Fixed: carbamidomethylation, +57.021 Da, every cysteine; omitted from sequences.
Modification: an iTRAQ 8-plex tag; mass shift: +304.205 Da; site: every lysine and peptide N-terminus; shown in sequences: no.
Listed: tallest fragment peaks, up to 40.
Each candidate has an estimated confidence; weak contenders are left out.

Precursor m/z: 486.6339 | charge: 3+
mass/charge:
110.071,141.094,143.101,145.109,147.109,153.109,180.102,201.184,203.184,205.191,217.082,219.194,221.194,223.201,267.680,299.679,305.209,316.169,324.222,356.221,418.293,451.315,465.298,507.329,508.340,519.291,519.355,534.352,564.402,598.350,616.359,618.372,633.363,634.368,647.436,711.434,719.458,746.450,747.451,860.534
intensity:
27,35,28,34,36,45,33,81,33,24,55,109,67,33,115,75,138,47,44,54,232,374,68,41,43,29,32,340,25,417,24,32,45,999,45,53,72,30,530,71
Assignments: y1+ +K 451.315, y2+ +M(ox) 598.350, y2++ 299.679, y3+ +I 711.434, y3++ 356.221, b1+ +I 418.293, b3+ +TD 634.368, b4+ +L 747.451, b5+ +I 860.534, y2-CH4SO+ 534.352, y2-CH4SO++ 267.680, y3-CH4SO+ 647.436, y3-CH4SO++ 324.222, b3-H2O+ 616.359, a4+ 719.458, p-CH4SO+++ 465.298, internal TD 217.082, whole tag 305.209
Peptide call: ITDLIM(ox)K - 0.85; or LTDLIM(ox)K - 0.15
The sequence fits with Ile and with Leu.
Modifications: oxidation on M6 | Elemental formula: C51[13C]14H116N14[15N]2O18S | Calculated mass: 1456.8785 Da | Error: +1.0 ppm | Backbone bonds with an ion: 5 of 6

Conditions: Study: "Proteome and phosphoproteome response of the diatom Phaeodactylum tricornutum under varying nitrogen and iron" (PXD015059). Origin (species): Phaeodactylum tricornutum. Sample details: material: cells. Digest: trypsin. The mass spectrometer used for acquisition was LTQ Orbitrap Velos.